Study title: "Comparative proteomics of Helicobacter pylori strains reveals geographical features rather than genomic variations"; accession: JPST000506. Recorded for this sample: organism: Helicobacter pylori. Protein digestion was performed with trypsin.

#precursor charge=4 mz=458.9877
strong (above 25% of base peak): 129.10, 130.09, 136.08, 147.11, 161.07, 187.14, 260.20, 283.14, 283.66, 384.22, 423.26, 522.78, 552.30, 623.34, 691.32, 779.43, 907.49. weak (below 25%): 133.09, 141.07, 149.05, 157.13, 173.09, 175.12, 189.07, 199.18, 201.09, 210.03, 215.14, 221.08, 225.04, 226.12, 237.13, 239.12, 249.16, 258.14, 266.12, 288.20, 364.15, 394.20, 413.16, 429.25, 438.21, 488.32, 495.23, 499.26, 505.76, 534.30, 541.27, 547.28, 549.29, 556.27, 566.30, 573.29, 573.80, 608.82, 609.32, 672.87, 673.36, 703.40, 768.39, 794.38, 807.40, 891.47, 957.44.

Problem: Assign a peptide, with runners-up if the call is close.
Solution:
* GDKGMKATHQGVAEYLK | secure

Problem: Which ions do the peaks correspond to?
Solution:
y1-H2O: 129.10
y1-NH3: 130.09
immonium Y: 136.08
y1: 147.11
int GM-CO: 161.07
int AT: 173.09
int GM: 189.07
int AE: 201.09
int TH: 239.12
y2: 260.20
int HQ: 266.12
b3-H2O: 283.14
int AEY: 364.15
y3: 423.26
y9++: 522.78
y4-H2O: 534.30
y4: 552.30
b11++: 556.27
y11++: 608.82
y11++ iso1: 609.32
y5: 623.34
y12++: 672.87
y7: 779.43
y8: 907.49

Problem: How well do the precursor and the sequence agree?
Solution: Calculation gives m/z 458.9885, hence an error of -1.8 ppm.

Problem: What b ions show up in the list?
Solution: b11.